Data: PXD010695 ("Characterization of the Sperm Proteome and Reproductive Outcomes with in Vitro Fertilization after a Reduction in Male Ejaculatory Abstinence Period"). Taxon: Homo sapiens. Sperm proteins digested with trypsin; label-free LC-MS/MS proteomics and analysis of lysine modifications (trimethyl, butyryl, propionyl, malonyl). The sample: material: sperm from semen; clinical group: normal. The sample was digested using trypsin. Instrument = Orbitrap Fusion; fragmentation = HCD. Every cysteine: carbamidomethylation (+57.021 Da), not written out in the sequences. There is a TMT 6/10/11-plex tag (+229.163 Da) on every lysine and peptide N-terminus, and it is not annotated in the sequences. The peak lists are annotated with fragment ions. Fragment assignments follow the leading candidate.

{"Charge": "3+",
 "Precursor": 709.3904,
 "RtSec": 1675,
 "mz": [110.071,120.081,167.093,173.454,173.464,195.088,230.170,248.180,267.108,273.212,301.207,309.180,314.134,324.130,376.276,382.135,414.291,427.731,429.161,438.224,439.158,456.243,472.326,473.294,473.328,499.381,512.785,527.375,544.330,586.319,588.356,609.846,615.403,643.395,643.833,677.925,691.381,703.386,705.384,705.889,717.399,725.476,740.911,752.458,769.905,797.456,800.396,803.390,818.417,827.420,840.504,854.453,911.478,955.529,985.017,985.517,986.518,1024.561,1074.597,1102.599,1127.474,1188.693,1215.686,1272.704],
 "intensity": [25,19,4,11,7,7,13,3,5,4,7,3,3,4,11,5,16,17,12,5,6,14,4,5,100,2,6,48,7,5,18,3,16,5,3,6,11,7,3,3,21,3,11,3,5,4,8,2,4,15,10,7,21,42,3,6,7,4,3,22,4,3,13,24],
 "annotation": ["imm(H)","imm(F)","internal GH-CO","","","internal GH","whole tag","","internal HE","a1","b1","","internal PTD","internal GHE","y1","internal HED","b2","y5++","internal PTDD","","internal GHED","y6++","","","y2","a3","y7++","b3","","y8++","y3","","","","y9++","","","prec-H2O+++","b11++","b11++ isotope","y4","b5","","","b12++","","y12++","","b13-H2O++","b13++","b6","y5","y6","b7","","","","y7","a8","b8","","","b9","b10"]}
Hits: {"ALLPTDDFLGHEDPK": "confident"}
Error: +1.5 ppm | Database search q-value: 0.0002